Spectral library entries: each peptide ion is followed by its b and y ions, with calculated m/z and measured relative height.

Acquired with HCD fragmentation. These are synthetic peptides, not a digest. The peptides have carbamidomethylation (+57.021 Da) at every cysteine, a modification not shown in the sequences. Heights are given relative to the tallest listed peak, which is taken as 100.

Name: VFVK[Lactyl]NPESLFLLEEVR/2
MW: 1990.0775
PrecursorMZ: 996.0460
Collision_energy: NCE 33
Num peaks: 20
175.119 22 y1
247.144 27 b2
274.187 6 y2
346.213 5 b3
403.230 5 y3
487.253 1 b8 2+
532.273 6 y4
546.329 3 b4
645.357 6 y5
660.372 3 b5
666.364 1 y11 2+
758.441 6 y6
905.509 13 y7
1018.593 6 y8
1105.625 14 y9
1234.668 6 y10
1331.721 100 y11
1445.763 40 y12
1645.880 12 y13
1744.948 3 y14

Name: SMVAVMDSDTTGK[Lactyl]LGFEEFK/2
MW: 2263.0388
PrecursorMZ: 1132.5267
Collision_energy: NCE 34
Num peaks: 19
147.113 14 y1
219.080 89 b2
294.181 31 y2
318.148 100 b3
389.185 90 b4
423.224 12 y3
488.254 18 b5
552.266 18 y4
619.294 3 b6
699.335 18 y5
756.356 63 y6
869.440 39 y7
1069.556 11 y8
1126.578 26 y9
1227.626 12 y10
1328.673 10 y11
1530.732 10 y13
1645.759 9 y14
1776.800 8 y15

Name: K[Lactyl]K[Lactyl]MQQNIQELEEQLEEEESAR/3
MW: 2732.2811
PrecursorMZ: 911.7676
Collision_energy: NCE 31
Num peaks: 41
175.119 37 y1
201.123 13 b2 2+
246.156 13 y2
333.188 42 y3
394.702 1 b5 2+
401.239 40 b2
425.183 1 y7 2+
451.724 31 b6 2+
462.231 33 y4
508.266 27 b7 2+
532.280 20 b3
545.754 2 y9 2+
572.295 13 b8 2+
591.273 26 y5
610.276 2 y10 2+
636.816 58 b9 2+
660.339 26 b4
693.358 7 b10 2+
720.316 52 y6
757.880 4 b11 2+
788.397 23 b5
849.358 100 y7
886.430 5 b13 2+
902.440 40 b6
942.972 14 b14 2+
962.443 46 y8
1015.524 37 b7
1037.482 3 y17 2+
1090.501 20 y9
1101.511 5 y18 2+
1136.536 3 b17 2+
1143.583 2 b8
1219.544 51 y10
1272.625 8 b9
1348.586 41 y11
1385.709 7 b10
1461.670 6 y12
1590.713 7 y13
1643.795 1 b12
1718.771 1 y14
1884.937 1 b14

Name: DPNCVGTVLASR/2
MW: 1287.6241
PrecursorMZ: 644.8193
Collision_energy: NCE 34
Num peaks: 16
175.119 11 y1
213.087 10 b2
262.151 7 y2
327.130 7 b3
333.188 12 y3
446.272 15 y4
487.161 11 b4
545.341 11 y5
586.229 4 b5
587.306 4 y11 2+
646.388 12 y6
703.410 100 y7
744.298 1 b7
802.478 44 y8
962.509 32 y9
1076.552 18 y10

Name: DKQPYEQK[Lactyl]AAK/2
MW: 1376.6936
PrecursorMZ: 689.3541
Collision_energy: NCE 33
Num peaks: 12
147.113 22 y1
218.150 13 y2
244.129 29 b2
289.187 4 y3
372.188 41 b3
489.303 6 y4
617.362 7 y5
632.304 5 b5
746.404 7 y6
909.468 9 y7
1006.520 100 y8
1134.579 7 y9

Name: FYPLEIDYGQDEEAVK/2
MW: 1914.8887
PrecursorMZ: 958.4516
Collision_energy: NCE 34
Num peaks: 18
147.113 73 y1
246.181 11 y2
311.139 38 b2
317.218 24 y3
408.192 14 b3
446.261 16 y4
575.304 30 y5
690.330 30 y6
803.386 19 y14 2+
818.389 8 y7
875.411 74 y8
884.917 7 y15 2+
1038.474 94 y9
1153.501 100 y10
1266.585 87 y11
1395.627 80 y12
1508.712 28 y13
1605.764 25 y14

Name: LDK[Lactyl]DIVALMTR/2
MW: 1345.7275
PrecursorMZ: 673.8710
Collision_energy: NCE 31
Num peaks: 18
175.119 70 y1
229.118 26 b2
329.176 25 b5 2+
402.244 3 y7 2+
407.207 29 y3
429.234 52 b3
520.291 15 y4
544.261 56 b4
559.816 8 y9 2+
591.328 100 y5
657.345 8 b5
690.397 89 y6
756.414 3 b6
803.481 62 y7
918.508 80 y8
940.535 8 b8
1118.624 28 y9
1233.651 15 y10

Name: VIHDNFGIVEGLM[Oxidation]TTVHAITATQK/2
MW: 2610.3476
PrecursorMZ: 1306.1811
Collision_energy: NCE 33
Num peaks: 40
147.113 5 y1
213.160 3 b2
275.171 14 y2
350.219 100 b3
376.219 30 y3
447.256 27 y4
465.246 56 b4
548.304 75 y5
579.289 60 b5
661.388 36 y6
726.357 65 b6
732.425 48 y7
783.378 98 b7
869.484 92 y8
896.462 80 b8
940.472 12 b17 2+
968.552 18 y9
975.991 9 b18 2+
995.531 46 b9
1032.533 6 b19 2+
1069.600 18 y10
1074.062 6 y20 2+
1118.575 3 b21 2+
1124.573 34 b10
1169.099 12 b22 2+
1170.648 18 y11
1181.595 15 b11
1200.105 13 y22 2+
1256.647 4 y23 2+
1294.679 17 b12
1317.683 9 y12
1430.767 4 y13
1441.714 7 b13
1487.789 24 y14
1616.831 18 y15
1643.810 3 b15
1715.900 19 y16
1742.878 3 b16
1879.937 4 b17
1886.005 12 y18

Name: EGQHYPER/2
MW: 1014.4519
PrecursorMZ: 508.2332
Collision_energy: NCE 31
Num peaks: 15
175.119 50 y1
187.071 1 b2
304.162 3 y2
315.130 9 b3
351.172 46 y5 2+
401.214 100 y3
415.201 2 y6 2+
443.712 17 y7 2+
452.189 16 b4
564.278 85 y4
615.252 12 b5
701.337 33 y5
829.395 3 y6
841.348 3 b7
886.417 1 y7